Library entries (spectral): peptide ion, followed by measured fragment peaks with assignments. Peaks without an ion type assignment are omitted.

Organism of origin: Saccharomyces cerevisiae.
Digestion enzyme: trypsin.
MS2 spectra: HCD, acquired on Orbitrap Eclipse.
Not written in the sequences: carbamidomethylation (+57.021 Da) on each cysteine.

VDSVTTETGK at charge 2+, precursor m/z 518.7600
187.1065; 40 = a2
204.1337; 12 = y2
215.1017; 36 = b2
284.1243; 25 = b3-H2O
302.1337; 18 = b3
305.1816; 22 = y3
383.1937; 9 = b4-H2O
402.7069; 14 = y8-H2O^2+
434.2183; 9 = y4
509.7599; 8 = parent-H2O^2+
535.2731; 22 = y5
636.3196; 100 = y6
735.3817; 18 = y7
822.4189; 86 = y8
919.4446; 11 = y9-H2O
937.4463; 82 = y9
How sure: high, 99%

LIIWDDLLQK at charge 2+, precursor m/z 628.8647
159.0917; 6 = imm W
199.1796; 98 = a2
227.1744; 60 = b2
257.1599; 4 = y2-H2O
258.1443; 8 = y2-NH3
275.1703; 10 = y2
300.1692; 7 = y5-NH3^2+
340.2577; 6 = b3
344.1455; 4 = internal-DDL
388.2527; 10 = y3
457.2254; 6 = internal-DDLL
501.3371; 11 = y4
515.7812; 5 = y8^2+
516.2819; 6 = y8^2+ isotope
530.2241; 7 = internal-IWDD
616.3657; 14 = y5
731.3916; 42 = y6
917.4693; 90 = y7
1030.5524; 100 = y8
How sure: high, 99%